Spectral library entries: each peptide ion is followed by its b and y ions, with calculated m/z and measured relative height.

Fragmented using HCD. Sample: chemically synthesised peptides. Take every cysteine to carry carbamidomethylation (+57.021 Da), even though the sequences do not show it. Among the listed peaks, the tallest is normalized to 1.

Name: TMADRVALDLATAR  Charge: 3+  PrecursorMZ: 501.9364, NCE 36
175.119 (0.20) <y1>
233.095 (0.08) <b2>
246.156 (0.04) <y2>
347.204 (0.15) <y3>
418.241 (0.32) <y4>
531.325 (0.44) <y5>
543.325 (0.26) <y10^2>
575.261 (0.05) <b5>
600.838 (0.08) <y11^2>
636.357 (1.00) <y12^2>
646.352 (0.25) <y6>
674.329 (0.04) <b6>
701.877 (0.22) <y13^2>
745.366 (0.10) <b7>
759.436 (0.10) <y7>
830.473 (0.15) <y8>
858.450 (0.02) <b8>
929.541 (0.08) <y9>
973.477 (0.19) <b9>

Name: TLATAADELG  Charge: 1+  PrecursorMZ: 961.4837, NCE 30
215.139 (1.00) <b2>
286.176 (0.84) <b3>
387.224 (0.46) <b4>
458.261 (0.51) <b5>
529.298 (0.29) <b6>
644.325 (0.62) <b7>
773.368 (0.49) <b8>
886.452 (0.19) <b9>

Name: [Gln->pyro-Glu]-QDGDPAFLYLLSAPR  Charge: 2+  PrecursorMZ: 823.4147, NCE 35
175.119 (0.08) <y1>
227.066 (0.04) <b2>
272.172 (0.25) <y2>
284.088 (0.04) <b3>
343.209 (0.22) <y3>
399.115 (0.42) <b4>
430.241 (0.40) <y4>
496.167 (1.00) <b5>
543.325 (0.32) <y5>
567.205 (0.78) <b6>
624.361 (0.02) <y11^2>
656.409 (0.37) <y6>
714.273 (0.24) <b7>
819.472 (0.79) <y7>
827.357 (0.09) <b8>
932.556 (0.89) <y8>
990.420 (0.02) <b9>
1079.625 (0.77) <y9>
1150.662 (0.13) <y10>
1247.715 (0.17) <y11>

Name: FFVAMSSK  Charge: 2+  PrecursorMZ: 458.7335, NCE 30
147.113 (0.12) <y1>
234.145 (0.11) <y2>
295.144 (0.30) <b2>
321.177 (0.24) <y3>
394.213 (0.03) <b3>
452.217 (0.23) <y4>
523.254 (0.47) <y5>
622.323 (1.00) <y6>
769.391 (0.27) <y7>

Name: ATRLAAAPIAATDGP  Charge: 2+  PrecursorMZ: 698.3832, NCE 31
116.071 (0.58) <y1>
173.092 (1.00) <y2>
288.119 (0.22) <y3>
328.198 (0.03) <b7^2>
329.193 (0.04) <b3>
376.724 (0.69) <b8^2>
389.167 (0.16) <y4>
433.266 (0.34) <b9^2>
442.277 (0.03) <b4>
460.204 (0.09) <y5>
468.785 (0.55) <b10^2>
504.303 (0.11) <b11^2>
513.314 (0.06) <b5>
531.241 (0.05) <y6>
554.827 (0.06) <b12^2>
584.352 (0.19) <b6>
640.852 (0.05) <b14^2>
655.389 (0.83) <b7>
741.378 (0.14) <y8>
752.441 (0.03) <b8>
812.415 (0.03) <y9>
865.525 (0.54) <b9>
936.562 (0.55) <b10>
1007.600 (0.49) <b11>
1108.647 (0.22) <b12>
1223.674 (0.54) <y13>
1280.696 (0.24) <b14>

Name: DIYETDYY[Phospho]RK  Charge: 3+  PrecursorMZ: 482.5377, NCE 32
147.113 (0.16) <y1>
229.118 (0.19) <b2>
303.214 (0.03) <y2>
355.157 (0.28) <y4^2>
412.671 (0.13) <y5^2>
463.194 (0.63) <y6^2>
527.716 (0.18) <y7^2>
546.244 (0.20) <y3>
609.247 (0.65) <y8^2>
709.307 (0.45) <y4>
824.334 (0.43) <y5>
925.382 (1.00) <y6>
1054.424 (0.09) <y7>

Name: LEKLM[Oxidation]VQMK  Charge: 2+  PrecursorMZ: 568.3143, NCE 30
147.113 (0.31) <y1>
243.134 (0.25) <b2>
278.153 (0.22) <y2>
371.229 (0.10) <b3>
406.212 (0.10) <y3>
429.741 (0.03) <b7^2>
447.251 (1.00) <y7^2>
484.313 (0.11) <b4>
505.280 (0.14) <y4>
511.772 (0.39) <y8^2>
652.316 (0.30) <y5>
730.417 (0.03) <b6>
765.400 (0.57) <y6>
858.475 (0.04) <b7>
893.495 (0.47) <y7>
989.516 (0.04) <b8>
1022.537 (0.13) <y8>

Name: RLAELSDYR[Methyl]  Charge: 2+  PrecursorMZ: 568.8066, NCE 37
189.135 (0.12) <y1>
341.230 (0.01) <b3>
352.198 (1.00) <y2>
470.272 (0.06) <b4>
554.257 (0.01) <y4>
583.356 (0.02) <b5>
667.341 (0.03) <y5>
670.388 (0.02) <b6>
785.415 (0.59) <b7>
796.384 (0.02) <y6>
867.421 (0.05) <y7>
948.479 (0.03) <b8>
980.505 (0.05) <y8>

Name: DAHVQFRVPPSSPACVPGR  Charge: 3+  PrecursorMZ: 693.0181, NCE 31
175.119 (0.10) <y1>
324.130 (0.63) <b3>
329.193 (0.13) <y3>
378.695 (0.20) <y7^2>
422.211 (0.03) <y8^2>
423.199 (0.16) <b4>
427.717 (0.18) <b7^2>
428.262 (0.02) <y4>
477.251 (0.20) <b8^2>
514.253 (0.03) <y10^2>
525.778 (0.12) <b9^2>
551.257 (0.04) <b5>
562.779 (0.44) <y11^2>
588.292 (0.10) <y5>
617.820 (0.07) <b11^2>
659.329 (0.14) <y6>
661.336 (0.13) <b12^2>
690.364 (0.13) <y13^2>
745.381 (0.02) <b14^2>
756.382 (0.40) <y7>
763.898 (0.29) <y14^2>
825.396 (0.08) <b15^2>
827.928 (0.98) <y15^2>
843.414 (0.11) <y8>
854.427 (0.08) <b7>
877.462 (1.00) <y16^2>
930.446 (0.11) <y9>
945.991 (0.08) <y17^2>
953.495 (0.15) <b8>
1027.499 (0.20) <y10>
1124.552 (0.19) <y11>
1223.620 (0.03) <y12>
1321.665 (0.03) <b12>

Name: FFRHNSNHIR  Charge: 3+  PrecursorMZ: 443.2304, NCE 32
175.119 (0.94) <y1>
213.135 (0.30) <y3^2>
270.156 (0.10) <y4^2>
288.203 (0.53) <y2>
294.656 (0.17) <b4^2>
295.144 (0.08) <b2>
313.672 (0.12) <y5^2>
351.677 (0.35) <b5^2>
395.193 (0.20) <b6^2>
425.262 (0.50) <y3>
439.223 (0.10) <y7^2>
451.245 (0.35) <b3>
452.215 (0.10) <b7^2>
517.274 (0.44) <y8^2>
520.744 (0.08) <b8^2>
539.305 (0.34) <y4>
588.304 (0.36) <b4>
590.808 (1.00) <y9^2>
626.337 (0.46) <y5>
702.347 (0.14) <b5>
740.380 (0.24) <y6>
789.379 (0.08) <b6>
877.439 (0.12) <y7>
903.422 (0.16) <b7>

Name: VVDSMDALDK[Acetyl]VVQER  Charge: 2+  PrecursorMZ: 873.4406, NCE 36
175.119 (0.47) <y1>
199.144 (0.45) <b2>
304.162 (0.21) <y2>
314.171 (0.26) <b3>
401.203 (0.12) <b4>
432.220 (0.43) <y3>
531.289 (0.49) <y4>
630.357 (0.35) <y5>
800.462 (1.00) <y6>
915.489 (0.93) <y7>
1028.573 (0.55) <y8>
1099.611 (0.78) <y9>
1214.638 (0.88) <y10>
1345.678 (0.24) <y11>
1432.710 (0.26) <y12>
1547.737 (0.37) <y13>

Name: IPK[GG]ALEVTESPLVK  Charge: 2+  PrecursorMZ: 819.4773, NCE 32
147.113 (0.11) <y1>
211.144 (0.10) <b2>
246.181 (0.13) <y2>
453.282 (0.29) <b3>
456.318 (0.24) <y4>
524.319 (0.17) <b4>
543.350 (0.11) <y5>
640.348 (0.07) <b11^2>
672.393 (0.07) <y6>
714.409 (0.03) <y12^2>
762.935 (1.00) <y13^2>
766.446 (0.08) <b6>
773.440 (0.18) <y7>
865.514 (0.07) <b7>
872.509 (0.13) <y8>
1001.551 (0.16) <y9>
1114.635 (0.19) <y10>
1182.636 (0.07) <b10>
1185.672 (0.32) <y11>
1427.810 (0.10) <y12>

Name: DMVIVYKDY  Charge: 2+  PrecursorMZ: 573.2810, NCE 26
182.081 (0.26) <y1>
247.075 (1.00) <b2>
297.108 (0.06) <y2>
346.143 (0.64) <b3>
400.713 (0.04) <y6^2>
425.203 (0.22) <y3>
459.227 (0.20) <b4>
558.296 (0.05) <b5>
588.266 (0.39) <y4>
687.335 (0.66) <y5>
800.419 (0.85) <y6>
899.487 (0.31) <y7>
964.481 (0.15) <b8>